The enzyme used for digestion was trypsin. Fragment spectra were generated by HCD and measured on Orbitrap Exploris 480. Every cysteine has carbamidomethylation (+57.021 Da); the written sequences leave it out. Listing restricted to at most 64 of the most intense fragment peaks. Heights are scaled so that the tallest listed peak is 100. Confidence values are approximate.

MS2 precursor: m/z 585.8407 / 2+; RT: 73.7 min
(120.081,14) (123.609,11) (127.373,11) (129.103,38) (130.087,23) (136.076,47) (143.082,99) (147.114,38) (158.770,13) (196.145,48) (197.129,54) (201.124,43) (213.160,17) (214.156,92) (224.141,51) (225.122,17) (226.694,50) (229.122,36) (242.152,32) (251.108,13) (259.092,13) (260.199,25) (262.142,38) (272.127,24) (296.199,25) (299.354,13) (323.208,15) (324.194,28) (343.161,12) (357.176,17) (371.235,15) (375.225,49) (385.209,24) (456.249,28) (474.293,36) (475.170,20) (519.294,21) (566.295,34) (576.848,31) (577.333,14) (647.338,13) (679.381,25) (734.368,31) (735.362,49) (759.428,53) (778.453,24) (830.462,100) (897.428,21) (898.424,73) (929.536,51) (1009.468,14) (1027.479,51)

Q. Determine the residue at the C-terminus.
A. Lysine (K)

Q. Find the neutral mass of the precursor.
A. It comes to 1169.667 Da, via (m/z − 1.00728) × 2.

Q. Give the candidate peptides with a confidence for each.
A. QLVAGDIVLDK
Reliability: high

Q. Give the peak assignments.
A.
- 830.462: y8
- 214.156: a2
- 759.428: y7
- 929.536: y9
- 224.141: b2-H2O
- 375.225: y3
- 201.124: internal DI-CO
- 262.142: y2
- 129.103: y1-H2O
- 147.114: y1
- 229.122: internal DI
- 474.293: y4
- 566.295: b6-H2O
- 242.152: b2
- 324.194: b3-NH3
- 679.381: b7-H2O
- 778.453: b8-H2O
- 385.209: internal GDIV
- 130.087: y1-NH3
- 357.176: internal AGDI
- 213.160: internal LV
- 225.122: b2-NH3
- 323.208: b3-H2O
- 577.333: precursor-NH3^2
- 343.161: internal VAGD